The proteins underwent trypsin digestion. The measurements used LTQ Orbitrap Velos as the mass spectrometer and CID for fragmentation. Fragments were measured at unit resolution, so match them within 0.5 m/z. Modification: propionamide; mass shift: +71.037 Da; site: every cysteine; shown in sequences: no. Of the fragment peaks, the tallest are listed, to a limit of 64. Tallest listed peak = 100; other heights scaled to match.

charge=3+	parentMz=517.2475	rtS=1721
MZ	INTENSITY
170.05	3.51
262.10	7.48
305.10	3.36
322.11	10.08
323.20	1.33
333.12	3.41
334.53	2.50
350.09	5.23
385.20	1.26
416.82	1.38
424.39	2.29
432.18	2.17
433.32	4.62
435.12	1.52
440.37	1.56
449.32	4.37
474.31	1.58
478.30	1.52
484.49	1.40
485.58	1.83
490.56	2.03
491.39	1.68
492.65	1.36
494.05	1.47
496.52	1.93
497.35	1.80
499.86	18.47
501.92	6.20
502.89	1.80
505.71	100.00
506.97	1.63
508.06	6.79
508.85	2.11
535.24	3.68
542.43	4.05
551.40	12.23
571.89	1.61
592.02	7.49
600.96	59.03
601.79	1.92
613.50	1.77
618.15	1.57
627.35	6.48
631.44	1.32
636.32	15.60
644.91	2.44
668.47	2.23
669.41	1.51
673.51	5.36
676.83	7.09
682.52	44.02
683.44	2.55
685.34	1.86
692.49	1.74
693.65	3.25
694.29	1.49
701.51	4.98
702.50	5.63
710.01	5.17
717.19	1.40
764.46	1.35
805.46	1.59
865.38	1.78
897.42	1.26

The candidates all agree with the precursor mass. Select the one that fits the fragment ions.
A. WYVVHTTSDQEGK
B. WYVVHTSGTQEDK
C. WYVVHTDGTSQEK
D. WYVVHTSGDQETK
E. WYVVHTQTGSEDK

Answer: E, WYVVHTQTGSEDK. How many b and y ions does each candidate match? 13 for A, 14 for B, 13 for C, 13 for D and 17 for E.

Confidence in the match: secure
Identified fragments: 262.10 (y2), 322.11 (a2), 350.09 (b2), 433.32 (y8++), 501.92 (y9++), 535.24 (y5), 551.40 (y10++), 600.96 (y11++), 636.32 (y6), 644.91 (b11++), 682.52 (y12++), 702.50 (b12++)